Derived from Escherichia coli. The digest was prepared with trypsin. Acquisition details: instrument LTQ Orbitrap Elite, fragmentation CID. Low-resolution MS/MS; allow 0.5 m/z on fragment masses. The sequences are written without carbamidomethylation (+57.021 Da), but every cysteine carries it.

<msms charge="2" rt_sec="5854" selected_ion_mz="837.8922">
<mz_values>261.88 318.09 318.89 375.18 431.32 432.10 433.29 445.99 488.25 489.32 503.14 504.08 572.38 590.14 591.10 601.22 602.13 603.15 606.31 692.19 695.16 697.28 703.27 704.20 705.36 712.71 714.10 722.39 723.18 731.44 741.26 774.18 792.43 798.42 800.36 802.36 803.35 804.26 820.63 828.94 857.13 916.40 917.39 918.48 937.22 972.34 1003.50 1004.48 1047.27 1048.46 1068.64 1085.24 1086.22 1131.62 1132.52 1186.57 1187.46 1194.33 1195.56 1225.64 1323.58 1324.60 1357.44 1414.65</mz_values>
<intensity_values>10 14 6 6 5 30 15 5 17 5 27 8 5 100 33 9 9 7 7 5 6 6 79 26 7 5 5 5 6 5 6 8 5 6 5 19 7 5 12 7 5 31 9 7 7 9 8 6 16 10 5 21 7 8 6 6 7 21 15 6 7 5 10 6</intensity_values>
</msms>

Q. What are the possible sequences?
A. YSTEM(+15.99)MNVISAGLDK (prob. 0.90); YSTEMM(+15.99)NVISAGLDK (prob. 0.10)
The peaks do not settle the modification site.

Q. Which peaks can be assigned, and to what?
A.
  261.88 y_2
  375.18 y_3
  432.10 y_4
  503.14 y_5
  590.14 y_6
  703.27 y_7
  802.36 y_8
  916.40 y_9
  1047.27 y_10
  1194.33 y_11
  1323.58 y_12
  712.71 y_13 2+
  972.34 b_8
  1085.24 b_9
  741.26 b_6-H2O
  828.94 precursor-H2O 2+
  504.08 y_5 13C
  591.10 y_6 13C
  704.20 y_7 13C
  803.35 y_8 13C
  917.39 y_9 13C
  1048.46 y_10 13C
  1086.22 b_9 13C
  1324.60 y_12 13C

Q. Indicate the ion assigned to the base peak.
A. m/z 590.14 is y_6: the last 6 residues (SAGLDK), charge 1+.